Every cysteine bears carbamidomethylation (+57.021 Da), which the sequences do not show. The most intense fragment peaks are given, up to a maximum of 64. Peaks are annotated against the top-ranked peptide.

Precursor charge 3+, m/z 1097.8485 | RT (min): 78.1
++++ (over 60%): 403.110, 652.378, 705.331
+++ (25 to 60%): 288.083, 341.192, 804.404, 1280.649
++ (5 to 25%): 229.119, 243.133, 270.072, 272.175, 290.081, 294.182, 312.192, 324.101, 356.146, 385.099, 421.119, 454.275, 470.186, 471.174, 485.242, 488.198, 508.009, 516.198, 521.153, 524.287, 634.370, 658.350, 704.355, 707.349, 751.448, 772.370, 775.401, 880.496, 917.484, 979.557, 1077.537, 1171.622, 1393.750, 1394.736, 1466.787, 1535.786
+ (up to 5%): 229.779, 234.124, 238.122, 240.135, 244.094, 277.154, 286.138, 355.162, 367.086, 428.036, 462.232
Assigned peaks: internal-DI (229.119); b3-H2O (270.072); internal-IY (277.154); internal-LGD (286.138); b3 (288.083); internal-CE (290.081); internal-PLT-H2O (294.182); internal-PLT (312.192); internal-YC (324.101); y3 (341.192); b4-H2O (385.099); b4 (403.110); internal-CEM (421.119); y4 (454.275); a5 (488.198); b5 (516.198); y6-H2O (634.370); y6 (652.378); y7 (751.448); y8 (880.496); y9 (979.557); y12 (1280.649); y13 (1393.750); y15 (1535.786)
Top candidate: DGDDIYCEMPLTFAQAALGDEVEVPTLHGK (fairly high, 90%)
Modified residues: only the fixed ones
Theoretical neutral mass: 3290.5111 Da
Mass error: +3.8 ppm
Bonds covered: 12 of 29
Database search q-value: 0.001
Taxon: Bacillus subtilis
Neutral mass: 3290.524 Da
Order taken from the database: D1-D3, Y6-Q15, G19-E21, P25-T26, H28-K30

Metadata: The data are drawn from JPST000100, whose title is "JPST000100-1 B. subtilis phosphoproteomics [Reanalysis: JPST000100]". Sample organism: Bacillus subtilis. Sample details: extract: phosphopeptide enrichment. Digestion enzyme: trypsin. The instrument was TripleTOF 5600.